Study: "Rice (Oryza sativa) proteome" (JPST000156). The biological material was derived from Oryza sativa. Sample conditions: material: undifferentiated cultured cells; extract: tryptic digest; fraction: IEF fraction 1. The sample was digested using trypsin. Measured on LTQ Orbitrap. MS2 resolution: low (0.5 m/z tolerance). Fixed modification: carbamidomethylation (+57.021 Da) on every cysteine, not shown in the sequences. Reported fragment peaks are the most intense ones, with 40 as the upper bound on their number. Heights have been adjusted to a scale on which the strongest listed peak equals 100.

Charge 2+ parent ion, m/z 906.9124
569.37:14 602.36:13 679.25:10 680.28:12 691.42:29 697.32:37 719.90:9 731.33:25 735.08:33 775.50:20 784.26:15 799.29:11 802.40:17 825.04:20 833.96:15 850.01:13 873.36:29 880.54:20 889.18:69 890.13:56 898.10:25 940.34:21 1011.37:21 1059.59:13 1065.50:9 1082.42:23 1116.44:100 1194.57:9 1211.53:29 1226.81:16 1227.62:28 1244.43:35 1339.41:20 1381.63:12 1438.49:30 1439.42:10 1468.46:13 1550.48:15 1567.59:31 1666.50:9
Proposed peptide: NTESHQGGEAAEQVEVK
Assignment confidence: 99%
Not ruled out: none close
Molecular formula: C73H117N23O31; Monoisotopic mass: 1811.8286 Da; Explained intensity: 73%; Neutral mass: 1811.810 Da; Residues whose order the peaks leave open: G8-E9
Fragment ions: 602.36 = y5+, 731.33 = y6+, 802.40 = y7+, 873.36 = y8+, 1059.59 = y10+, 1116.44 = y11+, 1244.43 = y12+, 1381.63 = y13+, 691.42 = y13++, 735.08 = y14++, 799.29 = y15++, 850.01 = y16++, 697.32 = b6+, 940.34 = b9+, 1011.37 = b10+, 1082.42 = b11+, 1211.53 = b12+, 1339.41 = b13+, 1438.49 = b14+, 719.90 = b14++, 1567.59 = b15+, 833.96 = b16++, 1227.62 = y12-NH3+, 679.25 = b6-H2O+, 680.28 = b6-NH3+, 1550.48 = b15-NH3+, 784.26 = b15++ or y7-H2O+, 898.10 = parent-H2O++, 1439.42 = b14+ 13C